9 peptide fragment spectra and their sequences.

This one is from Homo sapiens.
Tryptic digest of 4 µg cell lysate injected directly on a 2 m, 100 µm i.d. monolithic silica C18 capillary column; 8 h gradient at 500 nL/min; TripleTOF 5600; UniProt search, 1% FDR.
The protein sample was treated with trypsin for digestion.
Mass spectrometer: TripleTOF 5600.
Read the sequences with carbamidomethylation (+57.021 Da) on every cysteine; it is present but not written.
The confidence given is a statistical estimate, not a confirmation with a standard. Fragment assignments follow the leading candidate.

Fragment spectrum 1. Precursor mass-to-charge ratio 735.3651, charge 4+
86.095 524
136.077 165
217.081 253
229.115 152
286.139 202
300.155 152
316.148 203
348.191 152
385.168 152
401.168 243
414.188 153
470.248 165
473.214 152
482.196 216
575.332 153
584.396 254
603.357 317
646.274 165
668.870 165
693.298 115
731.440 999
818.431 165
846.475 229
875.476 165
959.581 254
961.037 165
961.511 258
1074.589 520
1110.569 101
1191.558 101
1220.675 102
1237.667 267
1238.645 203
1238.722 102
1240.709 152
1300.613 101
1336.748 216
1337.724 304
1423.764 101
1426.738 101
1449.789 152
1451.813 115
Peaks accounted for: y5 at 584.396, y7 at 846.475, y8 at 959.581, y9 at 1074.589, y10 at 1237.667, y11 at 1336.748, y11++ at 668.870, y12 at 1449.789, y14++ at 818.431, b2 at 217.081, b3 at 316.148, internal-LDG at 286.139, internal-LDA at 300.155, internal-DGLD at 401.168, immonium L/I at 86.095, immonium Y at 136.077
Hits:
- SEVNSDCLLDGLDALVYDLDFPALRK | 0.90
Calculated mass: 2937.4430 Da | Matched intensity: 44% | Neutral mass: 2937.431 Da

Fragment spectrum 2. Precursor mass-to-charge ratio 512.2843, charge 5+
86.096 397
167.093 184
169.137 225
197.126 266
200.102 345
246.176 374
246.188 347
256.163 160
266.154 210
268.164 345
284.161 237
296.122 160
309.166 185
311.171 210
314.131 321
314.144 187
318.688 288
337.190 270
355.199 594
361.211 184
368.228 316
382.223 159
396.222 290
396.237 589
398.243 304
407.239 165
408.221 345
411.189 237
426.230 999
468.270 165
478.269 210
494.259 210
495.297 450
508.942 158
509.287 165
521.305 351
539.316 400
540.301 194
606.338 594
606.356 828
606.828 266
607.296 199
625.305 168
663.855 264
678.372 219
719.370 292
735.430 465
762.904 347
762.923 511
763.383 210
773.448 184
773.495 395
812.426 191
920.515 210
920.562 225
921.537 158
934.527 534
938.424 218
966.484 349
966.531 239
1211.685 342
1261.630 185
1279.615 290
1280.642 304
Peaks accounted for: y3 at 361.211, y8 at 920.562, y11 at 1211.685, y11++ at 606.338, y12++ at 663.855, y14++ at 762.904, y14+++ at 508.942, y15++ at 812.426, b4 at 355.199, b5 at 426.230, b6 at 539.316, b8 at 735.430, b10 at 934.527, b4-H2O at 337.190, b5-H2O at 408.221, b6-H2O at 521.305, internal-PVA at 268.164, internal-PSV at 284.161, internal-PTD-H2O at 296.122, internal-PTD at 314.131, internal-PVAQ at 396.222, internal-PTDP at 411.189, internal-PGHFSV at 625.305, immonium L/I at 86.096
Hits:
- APSVALPVAQVPTDPGHFSVLLDVK | 0.90
Calculated mass: 2556.3952 Da | Matched intensity: 43% | Neutral mass: 2556.385 Da

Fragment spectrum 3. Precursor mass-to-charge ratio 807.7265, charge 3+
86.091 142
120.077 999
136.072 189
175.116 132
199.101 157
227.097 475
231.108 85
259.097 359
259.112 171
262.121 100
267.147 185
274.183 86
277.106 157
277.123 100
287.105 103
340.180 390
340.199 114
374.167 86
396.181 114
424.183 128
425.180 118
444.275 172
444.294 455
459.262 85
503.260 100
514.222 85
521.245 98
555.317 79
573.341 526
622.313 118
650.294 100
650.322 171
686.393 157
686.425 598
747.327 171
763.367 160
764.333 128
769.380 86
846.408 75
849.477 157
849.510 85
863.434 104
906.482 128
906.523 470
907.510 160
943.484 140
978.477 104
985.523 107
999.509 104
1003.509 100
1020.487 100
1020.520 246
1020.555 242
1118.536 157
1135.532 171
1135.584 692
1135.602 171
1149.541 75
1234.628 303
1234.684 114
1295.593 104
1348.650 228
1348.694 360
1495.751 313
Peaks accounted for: y1 at 175.116, y2 at 274.183, y4 at 444.294, y5 at 573.341, y6 at 686.425, y7 at 849.477, y8 at 906.523, y9 at 1020.555, y10 at 1135.584, y11 at 1234.628, y12 at 1348.694, y13 at 1495.751, y17++ at 999.509, b2 at 277.123, b3 at 424.183, b4 at 521.245, b5 at 650.294, b6 at 763.367, y5-H2O at 555.317, y9-NH3 at 1003.509, y10-NH3 at 1118.536, b2-H2O at 259.112, internal-PELYF at 650.322
Hits:
- [Acetyl]-SFFPELYFNVDNGYLEGLVR | 0.99
Calculated mass: 2420.1689 Da | Matched intensity: 45% | Neutral mass: 2420.158 Da

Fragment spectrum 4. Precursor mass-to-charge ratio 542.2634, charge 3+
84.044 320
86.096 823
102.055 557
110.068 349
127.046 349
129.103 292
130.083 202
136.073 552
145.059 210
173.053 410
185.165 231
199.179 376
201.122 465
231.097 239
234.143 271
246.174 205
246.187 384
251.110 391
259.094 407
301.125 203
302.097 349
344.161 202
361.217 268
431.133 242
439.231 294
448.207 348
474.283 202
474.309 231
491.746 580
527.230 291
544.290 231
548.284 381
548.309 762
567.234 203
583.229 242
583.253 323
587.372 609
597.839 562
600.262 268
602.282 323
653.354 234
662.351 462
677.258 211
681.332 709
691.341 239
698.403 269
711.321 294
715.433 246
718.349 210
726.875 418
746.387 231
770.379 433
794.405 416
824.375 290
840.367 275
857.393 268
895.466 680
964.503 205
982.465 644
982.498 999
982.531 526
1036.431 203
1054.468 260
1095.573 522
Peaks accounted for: y2 at 234.143, y5 at 681.332, y6 at 794.405, y7 at 895.466, y8 at 982.498, y8++ at 491.746, y9 at 1095.573, y9++ at 548.284, y10++ at 597.839, y11++ at 662.351, y12++ at 726.875, b2 at 173.053, b3 at 302.097, b4 at 431.133, y1-H2O at 129.103, y7-H2O++ at 439.231, y8-H2O at 964.503, y11-H2O++ at 653.354, y12-NH3++ at 718.349, a2 at 145.059, immonium E-H2O at 84.044, immonium L/I at 86.096, immonium E at 102.055, immonium H at 110.068, immonium Y at 136.073
Hits:
- GDEEVISTLHYFSK | 0.99
Calculated mass: 1623.7781 Da | Matched intensity: 47% | Neutral mass: 1623.768 Da

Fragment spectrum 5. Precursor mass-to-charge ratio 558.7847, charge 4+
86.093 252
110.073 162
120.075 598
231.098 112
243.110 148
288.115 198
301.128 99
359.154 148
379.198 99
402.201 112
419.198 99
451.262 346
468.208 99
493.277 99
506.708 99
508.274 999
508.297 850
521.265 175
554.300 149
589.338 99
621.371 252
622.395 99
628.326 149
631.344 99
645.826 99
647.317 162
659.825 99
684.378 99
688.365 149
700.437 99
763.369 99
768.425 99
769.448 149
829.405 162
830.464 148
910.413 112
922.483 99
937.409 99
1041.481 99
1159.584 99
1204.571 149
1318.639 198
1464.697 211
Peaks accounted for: y3 at 451.262, y4 at 508.297, y5 at 621.371, y6 at 768.425, b3 at 288.115, b4 at 359.154, b10 at 1041.481, b11 at 1204.571, b13 at 1464.697, immonium H at 110.073
Hits:
- TGEAETITTHYLFFLGLYR | 0.90
Calculated mass: 2231.1263 Da | Matched intensity: 32% | Neutral mass: 2231.110 Da

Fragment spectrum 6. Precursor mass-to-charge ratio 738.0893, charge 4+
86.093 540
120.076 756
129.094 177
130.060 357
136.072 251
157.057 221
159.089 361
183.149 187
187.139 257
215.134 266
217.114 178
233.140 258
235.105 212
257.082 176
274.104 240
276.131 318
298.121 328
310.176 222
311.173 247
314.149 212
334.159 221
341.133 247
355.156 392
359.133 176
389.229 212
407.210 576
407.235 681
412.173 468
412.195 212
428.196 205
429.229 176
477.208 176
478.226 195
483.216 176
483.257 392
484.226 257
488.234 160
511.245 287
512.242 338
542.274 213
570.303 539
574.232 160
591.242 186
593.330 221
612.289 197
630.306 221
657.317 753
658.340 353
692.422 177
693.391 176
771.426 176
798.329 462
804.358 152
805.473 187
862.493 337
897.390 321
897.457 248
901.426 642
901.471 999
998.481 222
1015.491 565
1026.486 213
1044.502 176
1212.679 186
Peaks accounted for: y2 at 310.176, y3 at 407.235, y4 at 570.303, y5 at 657.317, y7 at 901.471, y8 at 1015.491, b4 at 484.226, b6 at 612.289, b8 at 798.329, b10 at 1044.502, y8-NH3 at 998.481, b2-H2O at 298.121, b10-H2O at 1026.486, internal-TGD at 274.104
Hits:
- EWAPGAEGVFLTGDFNGWNPFSYPYK | 0.90
Calculated mass: 2948.3446 Da | Matched intensity: 30% | Neutral mass: 2948.328 Da

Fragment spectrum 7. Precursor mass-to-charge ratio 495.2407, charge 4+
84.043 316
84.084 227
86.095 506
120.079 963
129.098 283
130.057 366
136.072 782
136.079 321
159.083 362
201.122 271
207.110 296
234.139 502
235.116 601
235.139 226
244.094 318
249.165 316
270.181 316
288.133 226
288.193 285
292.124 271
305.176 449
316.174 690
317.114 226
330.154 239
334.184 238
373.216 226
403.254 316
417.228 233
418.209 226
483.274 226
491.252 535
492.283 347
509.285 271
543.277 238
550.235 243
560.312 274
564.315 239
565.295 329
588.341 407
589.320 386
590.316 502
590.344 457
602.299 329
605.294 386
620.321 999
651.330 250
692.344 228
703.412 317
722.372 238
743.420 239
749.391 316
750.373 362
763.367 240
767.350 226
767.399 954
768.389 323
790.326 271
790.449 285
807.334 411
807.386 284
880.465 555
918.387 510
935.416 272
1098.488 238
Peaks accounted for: y2 at 234.139, y3 at 305.176, y4 at 491.252, y5 at 605.294, y6 at 692.344, y8 at 935.416, y9 at 1098.488, b2 at 235.116, b3 at 334.184, b6 at 620.321, b8 at 880.465, y7-NH3 at 790.326, y8-NH3 at 918.387, y13-H2O++ at 763.367, b3-H2O at 316.174, b4-H2O at 417.228, b6-H2O at 602.299, immonium Q-NH3 at 84.043, immonium L/I at 86.095, immonium F at 120.079, immonium Y at 136.072
Hits:
- HPVTGQFLYQDSNWASK | 0.99
Calculated mass: 1976.9381 Da | Matched intensity: 42% | Neutral mass: 1976.934 Da

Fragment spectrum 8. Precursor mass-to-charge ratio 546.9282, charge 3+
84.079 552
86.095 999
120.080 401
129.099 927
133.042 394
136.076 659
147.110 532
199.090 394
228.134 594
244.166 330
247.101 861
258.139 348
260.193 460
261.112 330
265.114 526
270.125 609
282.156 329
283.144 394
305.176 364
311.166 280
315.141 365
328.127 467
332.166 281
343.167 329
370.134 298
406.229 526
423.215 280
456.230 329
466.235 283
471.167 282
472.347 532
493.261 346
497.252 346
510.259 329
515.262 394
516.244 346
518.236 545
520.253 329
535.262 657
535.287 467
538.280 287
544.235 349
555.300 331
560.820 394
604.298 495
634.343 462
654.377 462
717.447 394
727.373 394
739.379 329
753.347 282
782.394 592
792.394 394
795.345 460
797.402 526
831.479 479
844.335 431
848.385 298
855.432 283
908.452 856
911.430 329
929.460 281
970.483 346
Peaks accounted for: y1 at 147.110, y3 at 305.176, y4 at 406.229, y5 at 535.262, y6 at 634.343, y7 at 797.402, y8 at 911.430, y8++ at 456.230, y5-NH3 at 518.236, y9-NH3++ at 497.252, immonium K-NH3 at 84.079, immonium Y at 136.076
Hits:
- AEQWNVNYVETSAK | 0.99
Calculated mass: 1637.7686 Da | Matched intensity: 21% | Neutral mass: 1637.763 Da

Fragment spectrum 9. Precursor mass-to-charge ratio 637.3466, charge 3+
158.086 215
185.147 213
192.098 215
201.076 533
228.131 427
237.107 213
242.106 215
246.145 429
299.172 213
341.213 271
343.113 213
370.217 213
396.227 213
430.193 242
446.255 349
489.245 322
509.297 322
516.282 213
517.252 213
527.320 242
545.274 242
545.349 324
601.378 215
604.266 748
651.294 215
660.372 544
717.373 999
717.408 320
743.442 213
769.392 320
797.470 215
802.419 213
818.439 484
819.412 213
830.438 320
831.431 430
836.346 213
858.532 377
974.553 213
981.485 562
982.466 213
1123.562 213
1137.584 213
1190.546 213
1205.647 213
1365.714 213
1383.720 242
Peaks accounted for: y5 at 545.349, y6 at 660.372, y8 at 818.439, y9 at 981.485, y11 at 1123.562, y13 at 1383.720, b5 at 527.320, b13 at 1365.714, b4-H2O at 396.227
Hits:
- SVINLLFAAYTGDVSALR | 0.90
Calculated mass: 1909.0309 Da | Matched intensity: 21% | Neutral mass: 1909.018 Da